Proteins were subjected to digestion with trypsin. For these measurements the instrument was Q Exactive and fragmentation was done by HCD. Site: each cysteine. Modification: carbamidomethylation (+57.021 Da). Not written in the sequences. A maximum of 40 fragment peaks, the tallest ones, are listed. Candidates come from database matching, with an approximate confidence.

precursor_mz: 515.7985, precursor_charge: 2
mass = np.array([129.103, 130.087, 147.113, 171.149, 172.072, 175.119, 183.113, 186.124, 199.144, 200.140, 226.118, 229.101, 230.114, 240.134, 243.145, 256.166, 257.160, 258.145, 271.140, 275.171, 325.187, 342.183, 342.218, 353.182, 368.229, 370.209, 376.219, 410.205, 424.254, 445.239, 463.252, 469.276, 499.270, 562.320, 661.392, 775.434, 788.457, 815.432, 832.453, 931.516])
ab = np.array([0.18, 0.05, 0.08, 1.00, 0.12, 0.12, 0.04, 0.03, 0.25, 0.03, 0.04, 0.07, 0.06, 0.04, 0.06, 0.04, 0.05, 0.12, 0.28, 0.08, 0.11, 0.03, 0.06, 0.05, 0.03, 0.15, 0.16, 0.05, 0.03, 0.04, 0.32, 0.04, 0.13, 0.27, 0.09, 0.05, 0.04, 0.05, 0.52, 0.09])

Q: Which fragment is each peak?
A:
| m/z | ion |
|---|---|
| 147.113 | y1 +K |
| 275.171 | y2 +Q |
| 376.219 | y3 +T |
| 463.252 | y4 +S |
| 562.320 | y5 +V |
| 661.392 | y6 +V |
| 775.434 | y7 +N |
| 832.453 | y8 +G |
| 931.516 | y9 +V |
| 199.144 | b2 +VV |
| 256.166 | b3 +G |
| 370.209 | b4 +N |
| 469.276 | b5 +V |
| 129.103 | y1-H2O |
| 130.087 | y1-NH3 |
| 257.160 | y2-H2O |
| 258.145 | y2-NH3 |
| 445.239 | y4-H2O |
| 815.432 | y8-NH3 |
| 353.182 | b4-NH3 |
| 171.149 | a2 |
| 172.072 | internal-GN |
| 230.114 | internal-TQ |
| 271.140 | internal-VGN |

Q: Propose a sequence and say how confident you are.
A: VVGNVVSTQK (confident, 99%)

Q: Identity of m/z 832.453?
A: The m/z 832.453 peak is y8, meaning the last 8 residues (GNVVSTQK), charge 1+.